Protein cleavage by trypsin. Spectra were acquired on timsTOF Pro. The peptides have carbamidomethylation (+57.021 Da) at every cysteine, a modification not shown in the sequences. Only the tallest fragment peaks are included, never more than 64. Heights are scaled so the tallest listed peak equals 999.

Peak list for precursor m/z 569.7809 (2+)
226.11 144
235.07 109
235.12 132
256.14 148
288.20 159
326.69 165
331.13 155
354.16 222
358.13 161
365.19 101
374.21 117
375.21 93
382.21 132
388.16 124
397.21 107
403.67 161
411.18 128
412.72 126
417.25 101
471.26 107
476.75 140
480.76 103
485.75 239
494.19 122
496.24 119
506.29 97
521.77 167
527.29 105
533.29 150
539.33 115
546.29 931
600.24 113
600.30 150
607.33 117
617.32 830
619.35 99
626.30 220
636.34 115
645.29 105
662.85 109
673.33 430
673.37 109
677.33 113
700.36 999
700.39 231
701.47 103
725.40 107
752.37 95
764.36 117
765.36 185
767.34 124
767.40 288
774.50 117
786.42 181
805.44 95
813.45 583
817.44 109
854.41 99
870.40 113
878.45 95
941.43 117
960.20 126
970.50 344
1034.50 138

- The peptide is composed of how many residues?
  9 amino acid residues.

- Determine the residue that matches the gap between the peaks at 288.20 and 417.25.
  Measured gap 129.05 versus residue mass 129.04: a match to glutamate (E).

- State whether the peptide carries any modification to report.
  Yes. What should be reported: oxidation on M4.

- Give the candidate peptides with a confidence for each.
  NFIM[Oxidation]AEELR
Conf.: very high, 98%
Other possibilities: none found

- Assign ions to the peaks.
  y6-CH4SO: 700.36
y4: 546.29
y5: 617.32
y7-CH4SO: 813.45
y2: 288.20
y5-NH3: 600.30
y6: 764.36
y3: 417.25
b3: 375.21

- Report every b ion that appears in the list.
  b3.

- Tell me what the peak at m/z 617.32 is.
  Peak m/z 617.32 -> y5: the last 5 residues (AEELR), charge 1+.

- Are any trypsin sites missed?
  Missed cleavages: none.

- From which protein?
  Alpha-actinin-4 (GSONMT00028424001, A0A060WKF1, Oncorhynchus mykiss), residues 917 to 925; number of other genes with the same peptide: 3.